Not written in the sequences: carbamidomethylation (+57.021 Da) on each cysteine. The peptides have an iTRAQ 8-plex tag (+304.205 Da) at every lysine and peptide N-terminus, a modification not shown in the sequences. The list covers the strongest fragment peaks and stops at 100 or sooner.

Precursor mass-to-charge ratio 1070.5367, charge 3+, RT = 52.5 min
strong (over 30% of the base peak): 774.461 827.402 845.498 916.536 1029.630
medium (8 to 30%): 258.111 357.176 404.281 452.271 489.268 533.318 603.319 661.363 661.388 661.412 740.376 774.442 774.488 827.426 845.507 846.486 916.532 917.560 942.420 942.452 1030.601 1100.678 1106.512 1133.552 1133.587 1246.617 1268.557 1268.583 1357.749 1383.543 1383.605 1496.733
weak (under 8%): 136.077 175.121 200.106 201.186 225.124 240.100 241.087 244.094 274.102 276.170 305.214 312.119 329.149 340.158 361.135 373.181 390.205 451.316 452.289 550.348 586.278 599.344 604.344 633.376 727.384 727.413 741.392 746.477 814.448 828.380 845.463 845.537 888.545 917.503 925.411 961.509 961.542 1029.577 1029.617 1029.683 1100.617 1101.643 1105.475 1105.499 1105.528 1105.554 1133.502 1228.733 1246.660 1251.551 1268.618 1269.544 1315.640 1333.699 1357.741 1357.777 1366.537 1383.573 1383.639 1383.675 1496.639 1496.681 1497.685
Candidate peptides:
1. VEQIAAIAQELNELDYYDSHNVNTR	0.99
Molecular formula: C132[13C]7H217N38[15N]O48; Species: Felis catus; Measured neutral mass: 3208.588 Da
Annotated peaks: 175.121 y1, 276.170 y2, 390.205 y3, 489.268 y4, 603.319 y5, 740.376 y6, 827.402 y7, 942.452 y8, 1105.499 y9, 1268.557 y10, 1383.605 y11, 1496.681 y12, 404.281 b1, 533.318 b2, 661.388 b3, 774.461 b4, 845.507 b5, 916.536 b6, 1029.630 b7, 1100.678 b8, 1228.733 b9, 1357.749 b10, 373.181 y3-NH3, 925.411 y8-NH3, 1251.551 y10-NH3, 633.376 a3, 888.545 a6, 244.094 internal NE, 357.176 internal ELN, 136.077 Y immonium, 305.214 tag ion

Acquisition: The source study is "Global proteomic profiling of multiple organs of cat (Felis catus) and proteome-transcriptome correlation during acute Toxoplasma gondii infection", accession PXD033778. Taxonomy: Felis catus. Conditions of this sample: time: 7 days post-infection. The digest was prepared with trypsin. Instrument for these spectra: TripleTOF 5600.